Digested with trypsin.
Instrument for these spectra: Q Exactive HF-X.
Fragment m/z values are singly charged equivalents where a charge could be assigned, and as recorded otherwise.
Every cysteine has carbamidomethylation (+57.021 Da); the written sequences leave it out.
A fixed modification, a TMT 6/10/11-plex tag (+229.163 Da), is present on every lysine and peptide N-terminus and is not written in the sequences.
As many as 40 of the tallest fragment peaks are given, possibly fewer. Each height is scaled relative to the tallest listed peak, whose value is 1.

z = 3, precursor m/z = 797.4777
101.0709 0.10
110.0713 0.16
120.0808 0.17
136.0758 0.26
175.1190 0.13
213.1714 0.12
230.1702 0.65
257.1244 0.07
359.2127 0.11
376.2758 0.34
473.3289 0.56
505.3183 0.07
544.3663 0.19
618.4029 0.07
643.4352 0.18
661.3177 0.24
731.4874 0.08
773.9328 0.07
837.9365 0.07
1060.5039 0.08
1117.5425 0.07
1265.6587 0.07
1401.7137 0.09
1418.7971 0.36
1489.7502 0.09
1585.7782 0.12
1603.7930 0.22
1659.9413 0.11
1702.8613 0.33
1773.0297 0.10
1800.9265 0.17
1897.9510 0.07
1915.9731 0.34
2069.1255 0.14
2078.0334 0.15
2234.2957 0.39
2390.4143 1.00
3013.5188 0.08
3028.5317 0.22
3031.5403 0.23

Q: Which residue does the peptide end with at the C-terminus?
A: Residue: lysine (K).

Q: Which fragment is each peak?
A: 376.2758 y(1), 505.3183 y(2), 618.4029 y(3), 731.4874 y(4), 359.2127 b(1), 1418.7971 b(8), 773.9328 b(9)²⁺, 1659.9413 b(10), 1773.0297 b(11), 2390.4143 precursor, 101.0709 immonium Q, 230.1702 tag ion

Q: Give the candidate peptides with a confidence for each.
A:
- ELEITKMDQLLLEK | 99%

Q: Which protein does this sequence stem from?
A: Golgin subfamily B member 1 (GOLGB1, Q14789), residues 872 to 885.

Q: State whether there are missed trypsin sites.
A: The count is 1, after K6.

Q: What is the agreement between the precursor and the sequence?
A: The theoretical value, m/z 797.4776, yields a relative error of +0.1 ppm.